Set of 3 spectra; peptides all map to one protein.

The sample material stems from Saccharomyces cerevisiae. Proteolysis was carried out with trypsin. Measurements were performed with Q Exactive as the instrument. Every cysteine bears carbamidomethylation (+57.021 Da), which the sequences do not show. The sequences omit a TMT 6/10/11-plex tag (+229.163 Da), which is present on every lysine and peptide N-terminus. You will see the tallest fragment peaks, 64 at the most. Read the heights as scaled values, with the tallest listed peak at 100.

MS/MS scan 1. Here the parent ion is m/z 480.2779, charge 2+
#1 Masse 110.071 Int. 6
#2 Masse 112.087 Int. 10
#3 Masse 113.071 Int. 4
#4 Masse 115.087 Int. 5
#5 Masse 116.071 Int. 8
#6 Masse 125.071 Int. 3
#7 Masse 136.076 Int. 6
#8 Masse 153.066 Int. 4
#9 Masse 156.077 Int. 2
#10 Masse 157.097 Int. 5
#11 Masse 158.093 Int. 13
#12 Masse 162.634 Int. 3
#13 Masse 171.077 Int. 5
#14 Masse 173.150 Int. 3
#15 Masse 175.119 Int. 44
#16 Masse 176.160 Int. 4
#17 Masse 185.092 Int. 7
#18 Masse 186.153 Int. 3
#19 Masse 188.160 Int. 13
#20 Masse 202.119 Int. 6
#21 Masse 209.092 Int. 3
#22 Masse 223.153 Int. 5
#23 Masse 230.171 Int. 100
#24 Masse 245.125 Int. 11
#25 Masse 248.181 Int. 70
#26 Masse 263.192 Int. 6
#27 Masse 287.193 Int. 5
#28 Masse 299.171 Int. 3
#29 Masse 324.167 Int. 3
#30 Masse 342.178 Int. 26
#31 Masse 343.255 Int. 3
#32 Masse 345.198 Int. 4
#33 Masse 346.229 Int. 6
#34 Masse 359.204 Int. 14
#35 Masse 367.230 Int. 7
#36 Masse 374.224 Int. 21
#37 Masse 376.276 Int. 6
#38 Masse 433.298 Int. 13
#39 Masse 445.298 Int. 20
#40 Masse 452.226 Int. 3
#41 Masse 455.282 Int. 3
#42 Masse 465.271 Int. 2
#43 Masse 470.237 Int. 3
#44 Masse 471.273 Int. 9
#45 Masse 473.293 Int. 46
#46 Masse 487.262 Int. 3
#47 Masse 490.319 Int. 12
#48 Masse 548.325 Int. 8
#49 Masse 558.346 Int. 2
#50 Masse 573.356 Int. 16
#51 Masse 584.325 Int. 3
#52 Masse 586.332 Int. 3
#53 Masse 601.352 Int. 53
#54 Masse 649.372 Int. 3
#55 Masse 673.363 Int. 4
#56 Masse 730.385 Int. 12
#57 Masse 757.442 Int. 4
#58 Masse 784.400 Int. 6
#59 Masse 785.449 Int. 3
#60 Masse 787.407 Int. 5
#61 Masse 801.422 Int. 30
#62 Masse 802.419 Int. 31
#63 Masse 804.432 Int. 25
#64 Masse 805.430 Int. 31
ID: GSVQPSR
Reliability: 98%
Assigned peaks: {"175.119": "y1", "359.204": "y3", "487.262": "y4", "586.332": "y5", "673.363": "y6", "287.193": "b1", "374.224": "b2", "473.293": "b3", "601.352": "b4", "158.093": "y1-NH3", "245.125": "y2-NH3", "342.178": "y3-NH3", "470.237": "y4-NH3", "455.282": "b3-H2O", "584.325": "b4-NH3", "346.229": "a2", "445.298": "a3", "573.356": "a4", "471.273": "precursor-H2O++", "112.087": "imm. R-NH3", "230.171": "tag ion"}

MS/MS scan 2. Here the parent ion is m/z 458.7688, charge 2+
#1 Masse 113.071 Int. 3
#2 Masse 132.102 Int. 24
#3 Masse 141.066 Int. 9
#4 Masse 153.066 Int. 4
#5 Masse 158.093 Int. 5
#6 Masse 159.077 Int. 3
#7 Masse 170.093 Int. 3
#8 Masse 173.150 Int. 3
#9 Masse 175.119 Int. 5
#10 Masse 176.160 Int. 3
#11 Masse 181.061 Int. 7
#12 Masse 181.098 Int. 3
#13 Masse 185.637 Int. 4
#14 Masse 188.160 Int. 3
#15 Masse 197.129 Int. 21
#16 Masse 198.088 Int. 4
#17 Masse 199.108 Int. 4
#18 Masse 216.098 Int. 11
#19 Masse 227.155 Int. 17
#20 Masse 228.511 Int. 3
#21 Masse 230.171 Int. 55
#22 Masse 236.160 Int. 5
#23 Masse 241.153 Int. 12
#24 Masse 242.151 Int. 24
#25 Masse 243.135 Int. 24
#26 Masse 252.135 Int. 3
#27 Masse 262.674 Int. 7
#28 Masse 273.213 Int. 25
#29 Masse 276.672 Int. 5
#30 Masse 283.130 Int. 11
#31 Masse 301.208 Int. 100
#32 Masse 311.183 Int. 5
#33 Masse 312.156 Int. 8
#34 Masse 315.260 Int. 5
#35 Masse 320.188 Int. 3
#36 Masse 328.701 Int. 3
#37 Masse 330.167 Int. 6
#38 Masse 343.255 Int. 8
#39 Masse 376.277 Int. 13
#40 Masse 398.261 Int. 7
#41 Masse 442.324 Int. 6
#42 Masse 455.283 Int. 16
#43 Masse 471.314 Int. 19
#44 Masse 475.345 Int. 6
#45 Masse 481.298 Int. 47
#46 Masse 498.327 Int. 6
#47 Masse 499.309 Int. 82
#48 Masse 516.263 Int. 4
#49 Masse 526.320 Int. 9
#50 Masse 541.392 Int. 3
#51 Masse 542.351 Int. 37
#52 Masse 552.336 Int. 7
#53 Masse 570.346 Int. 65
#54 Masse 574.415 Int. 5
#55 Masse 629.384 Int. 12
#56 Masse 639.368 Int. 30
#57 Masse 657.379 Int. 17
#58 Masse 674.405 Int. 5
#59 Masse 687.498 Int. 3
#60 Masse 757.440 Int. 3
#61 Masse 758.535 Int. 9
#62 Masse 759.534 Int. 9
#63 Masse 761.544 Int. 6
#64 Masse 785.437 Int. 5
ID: APTASQL
Reliability: 99%
Assigned peaks: {"132.102": "y1", "301.208": "b1", "398.261": "b2", "499.309": "b3", "570.346": "b4", "657.379": "b5", "785.437": "b6", "242.151": "y2-H2O", "243.135": "y2-NH3", "330.167": "y3-NH3", "481.298": "b3-H2O", "552.336": "b4-H2O", "639.368": "b5-H2O", "273.213": "a1", "471.314": "a3", "542.351": "a4", "629.384": "a5", "757.440": "a6", "141.066": "AS-H2O internal", "159.077": "AS internal", "181.098": "PT-H2O internal", "198.088": "SQ-H2O internal", "199.108": "PT internal", "216.098": "SQ internal", "230.171": "tag ion"}

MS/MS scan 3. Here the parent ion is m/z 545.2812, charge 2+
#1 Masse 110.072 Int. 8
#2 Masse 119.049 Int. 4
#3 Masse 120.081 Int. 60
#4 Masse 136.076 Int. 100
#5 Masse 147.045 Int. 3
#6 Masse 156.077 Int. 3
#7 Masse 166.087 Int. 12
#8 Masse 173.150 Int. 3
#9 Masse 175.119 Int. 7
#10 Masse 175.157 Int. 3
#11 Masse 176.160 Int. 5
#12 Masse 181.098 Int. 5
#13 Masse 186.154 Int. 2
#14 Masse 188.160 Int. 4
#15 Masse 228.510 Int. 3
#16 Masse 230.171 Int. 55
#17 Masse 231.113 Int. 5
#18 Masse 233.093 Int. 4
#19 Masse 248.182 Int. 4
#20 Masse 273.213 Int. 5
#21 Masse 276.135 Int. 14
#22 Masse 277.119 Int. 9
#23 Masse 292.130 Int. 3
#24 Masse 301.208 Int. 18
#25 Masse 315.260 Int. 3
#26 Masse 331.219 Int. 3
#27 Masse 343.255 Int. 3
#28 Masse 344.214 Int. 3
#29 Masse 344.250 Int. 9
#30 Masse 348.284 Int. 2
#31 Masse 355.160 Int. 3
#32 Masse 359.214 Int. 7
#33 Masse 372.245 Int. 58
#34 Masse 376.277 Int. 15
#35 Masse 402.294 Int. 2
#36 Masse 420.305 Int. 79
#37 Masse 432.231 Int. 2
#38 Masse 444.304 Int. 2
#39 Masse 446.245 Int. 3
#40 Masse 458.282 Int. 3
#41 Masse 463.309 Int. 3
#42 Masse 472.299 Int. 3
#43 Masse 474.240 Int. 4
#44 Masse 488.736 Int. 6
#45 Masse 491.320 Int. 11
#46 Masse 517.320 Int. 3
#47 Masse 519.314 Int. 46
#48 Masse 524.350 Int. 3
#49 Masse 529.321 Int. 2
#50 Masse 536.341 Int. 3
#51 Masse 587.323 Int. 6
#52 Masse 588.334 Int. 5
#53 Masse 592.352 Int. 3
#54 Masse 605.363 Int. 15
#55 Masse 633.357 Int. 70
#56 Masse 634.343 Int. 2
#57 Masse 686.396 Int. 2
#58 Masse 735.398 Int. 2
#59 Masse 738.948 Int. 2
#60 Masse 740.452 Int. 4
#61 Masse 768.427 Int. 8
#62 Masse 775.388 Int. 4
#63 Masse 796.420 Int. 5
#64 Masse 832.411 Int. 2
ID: AAFNYQF
Reliability: 95%
Assigned peaks: {"166.087": "y1", "301.208": "b1", "372.245": "b2", "519.314": "b3", "633.357": "b4", "796.420": "b5", "276.135": "y2-H2O", "277.119": "y2-NH3", "273.213": "a1", "344.250": "a2", "491.320": "a3", "605.363": "a4", "768.427": "a5", "292.130": "YQ internal", "120.081": "imm. F", "136.076": "imm. Y", "230.171": "tag ion"}

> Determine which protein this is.
Sphingolipid long chain base-responsive protein PIL1 (PIL1, P53252).

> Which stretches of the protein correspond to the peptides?
APTASQL (12-18), GSVQPSR (137-143), AAFNYQF (197-203).

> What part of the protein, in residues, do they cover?
The peptides include 21 of the 339 residues of the protein (6%).